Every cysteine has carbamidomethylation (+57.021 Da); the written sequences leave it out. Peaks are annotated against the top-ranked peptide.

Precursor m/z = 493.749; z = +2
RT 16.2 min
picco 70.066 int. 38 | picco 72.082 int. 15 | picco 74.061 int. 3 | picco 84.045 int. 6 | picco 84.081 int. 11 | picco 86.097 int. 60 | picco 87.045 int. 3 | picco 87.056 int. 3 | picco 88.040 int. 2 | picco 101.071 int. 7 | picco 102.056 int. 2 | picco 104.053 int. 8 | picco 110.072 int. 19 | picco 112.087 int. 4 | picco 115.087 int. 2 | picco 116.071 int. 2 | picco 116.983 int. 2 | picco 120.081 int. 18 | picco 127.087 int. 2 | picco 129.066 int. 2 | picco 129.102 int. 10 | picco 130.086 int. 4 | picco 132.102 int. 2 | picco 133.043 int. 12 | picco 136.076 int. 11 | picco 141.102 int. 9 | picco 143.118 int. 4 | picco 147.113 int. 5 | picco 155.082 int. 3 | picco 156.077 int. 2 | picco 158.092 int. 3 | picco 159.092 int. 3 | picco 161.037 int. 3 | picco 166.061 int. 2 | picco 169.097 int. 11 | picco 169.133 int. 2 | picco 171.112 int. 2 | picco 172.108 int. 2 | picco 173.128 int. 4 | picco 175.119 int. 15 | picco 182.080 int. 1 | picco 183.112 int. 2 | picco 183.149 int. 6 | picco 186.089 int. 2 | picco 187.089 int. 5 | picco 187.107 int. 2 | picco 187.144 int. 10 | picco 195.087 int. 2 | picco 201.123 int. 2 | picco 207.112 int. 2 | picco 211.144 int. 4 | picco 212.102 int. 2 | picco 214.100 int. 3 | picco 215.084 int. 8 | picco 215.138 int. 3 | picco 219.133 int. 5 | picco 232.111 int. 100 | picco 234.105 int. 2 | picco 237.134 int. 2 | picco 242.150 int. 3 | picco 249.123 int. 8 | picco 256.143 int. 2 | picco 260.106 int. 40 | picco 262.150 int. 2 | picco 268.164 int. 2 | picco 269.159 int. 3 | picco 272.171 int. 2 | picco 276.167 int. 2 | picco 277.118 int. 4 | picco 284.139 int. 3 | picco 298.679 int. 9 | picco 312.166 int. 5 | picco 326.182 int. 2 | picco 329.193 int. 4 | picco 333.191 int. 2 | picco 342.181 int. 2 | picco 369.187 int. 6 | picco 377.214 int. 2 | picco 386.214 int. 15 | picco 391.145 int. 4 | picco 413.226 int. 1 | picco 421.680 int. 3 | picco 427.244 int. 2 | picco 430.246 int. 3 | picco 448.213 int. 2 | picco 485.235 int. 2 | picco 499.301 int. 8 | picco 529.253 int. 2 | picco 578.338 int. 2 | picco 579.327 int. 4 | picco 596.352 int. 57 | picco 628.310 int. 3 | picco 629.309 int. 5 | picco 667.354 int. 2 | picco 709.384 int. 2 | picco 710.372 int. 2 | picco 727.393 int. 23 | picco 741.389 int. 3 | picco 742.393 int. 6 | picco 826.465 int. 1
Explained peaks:
175.119: y1 +R
329.193: y3 +PG
386.214: y4 +G
499.301: y5 +L
596.352: y6 +P
298.679: y6++
727.393: y7 +M
826.465: y8 +V
260.106: b2 +CV
391.145: b3 +M
158.092: y1-NH3
312.166: y3-NH3
369.187: y4-NH3
579.327: y6-NH3
710.372: y7-NH3
133.043: a1
232.111: a2
485.235: precursor-NH3++
127.087: int GP-CO
143.118: int LG-CO
155.082: int GP
171.112: int LG
183.149: int PL-CO
211.144: int PL
212.102: int GPG
268.164: int PLG
70.066: P immonium
72.082: V immonium
86.097: L/I immonium
104.053: M immonium
112.087: R-NH3 immonium
Proposed sequence: CVMPLGPGR (99%)
Elemental formula: C41H71N13O11S2
Monoisotopic mass: 985.4837 Da
Backbone bonds with an ion: 7 of 8
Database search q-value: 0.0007
Source protein: Vasorin (VASN, Q6EMK4)
Protein's organism: Homo sapiens
Peptide ends: one end was not made by the enzyme
Residues the ladder does not order: P7-G8

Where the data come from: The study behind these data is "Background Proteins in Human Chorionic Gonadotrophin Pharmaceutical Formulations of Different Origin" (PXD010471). Organism of origin: Homo sapiens. The protein sample was treated with trypsin for digestion. MS/MS on Q Exactive, fragmentation by HCD.